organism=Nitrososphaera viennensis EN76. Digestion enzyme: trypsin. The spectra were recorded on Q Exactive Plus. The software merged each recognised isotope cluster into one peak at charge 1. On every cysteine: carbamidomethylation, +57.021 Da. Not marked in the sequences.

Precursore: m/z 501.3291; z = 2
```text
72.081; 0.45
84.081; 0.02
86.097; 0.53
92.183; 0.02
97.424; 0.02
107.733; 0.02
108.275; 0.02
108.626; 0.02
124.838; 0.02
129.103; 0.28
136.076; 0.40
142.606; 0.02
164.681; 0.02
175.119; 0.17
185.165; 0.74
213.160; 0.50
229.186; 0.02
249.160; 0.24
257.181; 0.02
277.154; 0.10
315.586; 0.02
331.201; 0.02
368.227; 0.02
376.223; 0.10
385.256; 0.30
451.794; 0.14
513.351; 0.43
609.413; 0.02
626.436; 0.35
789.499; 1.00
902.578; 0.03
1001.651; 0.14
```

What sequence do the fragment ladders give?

The 2+ precursor at m/z 501.3291 corresponds to a neutral mass of 1000.644 Da.

y ladder, read from the C-terminal end, beginning with water plus a proton (19.018):
y1 175.119: +156.101 = R
y3 385.256: +210.137 = a gap, perhaps L/I + P
y4 513.351: +128.095 = K
y5 626.436: +113.085 = L/I
y6 789.499: +163.063 = Y
y7 902.578: +113.079 = L/I
Remainder from the last y ion to MH+: 99.07 = V

b ladder (N-terminus first), start = proton (1.007):
b2 213.160: +212.153 = a gap, perhaps L/I + V
b3 376.223: +163.063 = Y

These steps get as far as VLYLK[gap 210.137]R, leaving the gaps open. Each L may be isoleucine.

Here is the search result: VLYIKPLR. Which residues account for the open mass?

PL accounts for the 210.137 gap (calc. 210.137).
Calculated mass 1000.643 Da; observed 1000.644 Da.

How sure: high, 99%
Peaks accounted for: 72.081 [immonium V], 84.081 [immonium K-NH3], 86.097 [immonium L/I], 136.076 [immonium Y], 175.119 [y1], 185.165 [a2], 213.160 [b2], 249.160 [internal LY-CO], 257.181 [y4++], 277.154 [internal LY], 368.227 [y3-NH3], 376.223 [b3], 385.256 [y3], 451.794 [y7++], 513.351 [y4], 609.413 [y5-NH3], 626.436 [y5], 789.499 [y6], 902.578 [y7], 1001.651 [prec]